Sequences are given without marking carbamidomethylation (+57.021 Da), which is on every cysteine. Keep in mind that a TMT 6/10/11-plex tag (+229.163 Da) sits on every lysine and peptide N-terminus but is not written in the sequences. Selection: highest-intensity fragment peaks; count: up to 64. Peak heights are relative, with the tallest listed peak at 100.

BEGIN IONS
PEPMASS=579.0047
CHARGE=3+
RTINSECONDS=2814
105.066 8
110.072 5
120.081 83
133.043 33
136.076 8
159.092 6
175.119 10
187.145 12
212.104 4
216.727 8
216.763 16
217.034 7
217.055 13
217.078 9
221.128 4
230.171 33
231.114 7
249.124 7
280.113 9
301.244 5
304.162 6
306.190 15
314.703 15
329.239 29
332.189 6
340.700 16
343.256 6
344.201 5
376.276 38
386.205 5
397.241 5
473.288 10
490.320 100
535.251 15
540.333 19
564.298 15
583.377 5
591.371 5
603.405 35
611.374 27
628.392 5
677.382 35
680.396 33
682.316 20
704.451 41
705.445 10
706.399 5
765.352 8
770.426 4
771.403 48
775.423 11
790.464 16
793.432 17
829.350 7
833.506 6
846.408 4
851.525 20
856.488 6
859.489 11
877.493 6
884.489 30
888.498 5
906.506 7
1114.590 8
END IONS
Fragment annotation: y1 = 376.276; y2 = 490.320; y3 = 603.405; y4 = 704.451; y5 = 851.525; b1 = 329.239; b3 = 540.333; b4 = 611.374; b5 = 771.403; b6 = 884.489; y2-NH3 = 473.288; y5-H2O = 833.506; b8-H2O = 1114.590; a1 = 301.244; a4 = 583.377; a6 = 856.488; internal-PN = 212.104; internal-FT-CO = 221.128; internal-FT-H2O = 231.114; internal-FT = 249.124; immonium F = 120.081; immonium C(cam) = 133.043; tag ion = 230.171
ID: VPNACLFTINK
Assignment confidence: near certain
PTMs: only the fixed ones
Monoisotopic mass: 1733.9904 Da
Protein: Polymerase (RNA) II (DNA directed) polypeptide J (Predicted) (Polr2j, A6J085)
Precursor neutral mass: 1733.992 Da
Residues the ladder does not order: P2-N3
Further peaks fit a co-eluting peptide: IFTNSLM(ox)FGTSDR/3 at m/z 578.63, with y1 = 175.119; y5 = 535.251; b3 = 591.371; y6 = 682.316; y7 = 829.350

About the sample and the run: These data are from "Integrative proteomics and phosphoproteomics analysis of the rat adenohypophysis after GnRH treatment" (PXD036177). Material from Rattus norvegicus was analysed. Experimental condition: material: adenohypophysis; multiplexed conditions: negative control and GnRH (gonadorelin) treated. Protease used: trypsin. The instrument was Q Exactive HF, and the fragmentation method was HCD.